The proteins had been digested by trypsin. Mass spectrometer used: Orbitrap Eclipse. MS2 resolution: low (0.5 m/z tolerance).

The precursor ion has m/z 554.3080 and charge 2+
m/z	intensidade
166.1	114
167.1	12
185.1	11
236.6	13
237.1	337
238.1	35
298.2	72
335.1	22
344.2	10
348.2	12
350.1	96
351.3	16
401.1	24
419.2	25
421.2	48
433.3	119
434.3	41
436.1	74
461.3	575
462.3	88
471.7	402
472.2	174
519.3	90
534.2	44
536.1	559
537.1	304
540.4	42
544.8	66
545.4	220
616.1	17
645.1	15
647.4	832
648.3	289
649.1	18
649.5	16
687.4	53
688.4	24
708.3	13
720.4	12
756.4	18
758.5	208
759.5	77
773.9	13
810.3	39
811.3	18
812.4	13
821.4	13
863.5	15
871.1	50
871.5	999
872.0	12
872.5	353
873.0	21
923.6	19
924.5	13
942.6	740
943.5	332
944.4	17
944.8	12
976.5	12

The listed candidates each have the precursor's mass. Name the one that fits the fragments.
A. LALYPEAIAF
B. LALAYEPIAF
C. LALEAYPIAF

Result: A, LALYPEAIAF. Totals of matched b and y ions: 14 for A, 10 for B and 10 for C.

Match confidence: confident
Peak annotations: 166.1 is y1, 237.1 is y2, 298.2 is b3, 350.1 is y3, 351.3 is y3 isotope, 421.2 is y4, 433.3 is a4, 461.3 is b4, 462.3 is b4 isotope, 540.4 is b5-H2O, 545.4 is precursor-H2O^2, 647.4 is y6, 648.3 is y6 isotope, 687.4 is b6, 688.4 is b6 isotope, 758.5 is b7, 759.5 is b7 isotope, 810.3 is y7, 811.3 is y7 isotope, 871.5 is b8, 942.6 is b9, 943.5 is b9 isotope